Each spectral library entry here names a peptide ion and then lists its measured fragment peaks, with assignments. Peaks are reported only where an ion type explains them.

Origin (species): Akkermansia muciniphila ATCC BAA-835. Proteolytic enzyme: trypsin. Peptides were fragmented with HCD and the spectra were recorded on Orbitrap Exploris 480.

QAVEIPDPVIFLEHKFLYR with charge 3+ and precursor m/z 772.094
101.071 ... 11 a1
102.055 ... 14 imm E
110.071 ... 20 imm H
120.081 ... 22 imm F
136.075 ... 12 imm Y
172.108 ... 15 a2
175.119 ... 12 y1
182.092 ... 10 b2-H2O
185.092 ... 10 internal-PD-CO
197.128 ... 11 internal-PV
200.103 ... 19 b2
213.086 ... 12 internal-PD
229.118 ... 22 internal-VE
282.145 ... 18 b3-NH3
299.172 ... 19 b3
409.210 ... 14 internal-PDPV
410.201 ... 17 b4-H2O
411.186 ... 20 b4-NH3
428.211 ... 14 b4
523.284 ... 13 b5-H2O
598.329 ... 10 y4
683.387 ... 14 y10^2
735.367 ... 10 b7-H2O
766.088 ... 28 parent-H2O^3
781.449 ... 86 y12^2
846.470 ... 10 y6-NH3
863.490 ... 22 y6
887.491 ... 100 y14^2
944.027 ... 20 y15^2
992.532 ... 19 y7
1008.547 ... 10 y16^2
1105.613 ... 15 y8
1252.678 ... 36 y9
1365.762 ... 16 y10
Assignment confidence: very strong, 99%

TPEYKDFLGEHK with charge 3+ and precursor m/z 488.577
110.071 ... 34 imm H
120.081 ... 24 imm F
129.102 ... 63 y1-H2O
147.113 ... 20 y1
171.112 ... 29 a2
199.108 ... 33 b2
266.162 ... 14 y2-H2O
284.171 ... 33 y2
292.165 ... 15 y5^2
324.130 ... 15 internal-GEH
452.226 ... 19 y4-H2O
454.894 ... 100 y11^3
470.235 ... 83 y4
568.790 ... 28 y9^2
583.321 ... 31 y5
624.306 ... 37 y10-H2O^2
681.837 ... 46 y11^2
730.390 ... 23 y6
845.414 ... 35 y7
Assignment confidence: very strong, 99%

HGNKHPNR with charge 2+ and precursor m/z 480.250
110.071 ... 100 imm H
167.093 ... 10 a2
175.119 ... 21 y1
195.087 ... 43 b2
291.120 ... 12 b3-H2O
309.131 ... 16 b3
326.189 ... 6 y5^2
369.191 ... 7 y3-NH3
386.215 ... 66 y3
411.719 ... 34 y7^2
419.214 ... 8 b4-H2O
437.224 ... 27 b4
471.241 ... 28 parent-H2O^2
471.733 ... 54 parent-NH3^2
523.271 ... 61 y4
556.274 ... 35 b5-H2O
651.368 ... 28 y5
765.408 ... 55 y6
785.383 ... 7 b7
805.399 ... 11 y7-NH3
822.431 ... 92 y7
Assignment confidence: very strong, 99%